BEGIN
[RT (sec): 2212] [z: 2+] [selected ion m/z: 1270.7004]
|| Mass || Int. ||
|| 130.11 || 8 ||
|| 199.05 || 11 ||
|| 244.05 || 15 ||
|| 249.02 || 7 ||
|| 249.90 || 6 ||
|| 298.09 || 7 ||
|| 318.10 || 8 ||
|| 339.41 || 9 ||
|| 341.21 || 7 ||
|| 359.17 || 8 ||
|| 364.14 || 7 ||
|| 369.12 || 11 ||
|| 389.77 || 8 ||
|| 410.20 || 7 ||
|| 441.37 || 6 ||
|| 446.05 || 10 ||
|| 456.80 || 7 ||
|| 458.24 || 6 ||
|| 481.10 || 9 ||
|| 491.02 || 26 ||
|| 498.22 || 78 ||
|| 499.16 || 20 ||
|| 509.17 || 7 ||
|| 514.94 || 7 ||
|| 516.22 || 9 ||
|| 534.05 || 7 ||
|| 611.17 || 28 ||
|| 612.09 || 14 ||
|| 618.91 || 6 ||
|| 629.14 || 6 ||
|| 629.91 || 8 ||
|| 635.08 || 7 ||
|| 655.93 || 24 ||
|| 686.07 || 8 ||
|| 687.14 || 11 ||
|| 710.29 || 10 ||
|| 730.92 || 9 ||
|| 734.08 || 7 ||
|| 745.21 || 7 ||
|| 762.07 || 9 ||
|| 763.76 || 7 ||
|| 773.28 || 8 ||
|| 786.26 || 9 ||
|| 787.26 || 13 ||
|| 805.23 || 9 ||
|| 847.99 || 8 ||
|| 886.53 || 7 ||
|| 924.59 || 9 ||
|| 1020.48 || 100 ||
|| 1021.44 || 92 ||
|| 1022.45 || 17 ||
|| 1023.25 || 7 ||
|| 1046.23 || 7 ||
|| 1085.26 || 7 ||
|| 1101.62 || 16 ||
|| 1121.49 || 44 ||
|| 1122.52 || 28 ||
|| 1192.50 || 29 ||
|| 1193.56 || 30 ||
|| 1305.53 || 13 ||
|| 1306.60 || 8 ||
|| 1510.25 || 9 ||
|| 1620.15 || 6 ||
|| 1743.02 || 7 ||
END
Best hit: SAPTSTFLDSEVLATPGGVVIPIIR
Estimated confidence: very likely
Chemical formula: C115H190N28O36
Monoisotopic mass: 2539.3898 Da
Error: -1.4 ppm
Matched intensity: 42%
Cleavages seen: 8 of 24
Neutral mass: 2539.386 Da
Order not shown by the fragments: S1-L8, D9-V12, P16-V19, P22-R25
Assignments: 481.10 y4-17; 498.22 y4; 499.16 y4 iso1; 611.17 y5; 612.09 y5 iso1; 710.29 y6; 787.26 b8-18; 805.23 b8; 1020.48 y10; 1121.49 y11; 1122.52 y11 iso1; 1192.50 y12; 1305.53 y13; 1306.60 y13 iso1

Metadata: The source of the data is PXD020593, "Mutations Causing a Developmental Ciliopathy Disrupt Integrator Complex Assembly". Species listed for the study: Drosophila melanogaster and Homo sapiens. Sample conditions: strain: S2. Digestion protease: trypsin. The mass spectrometer was Orbitrap Fusion. The fragment scans are low resolution (about ±0.5 m/z).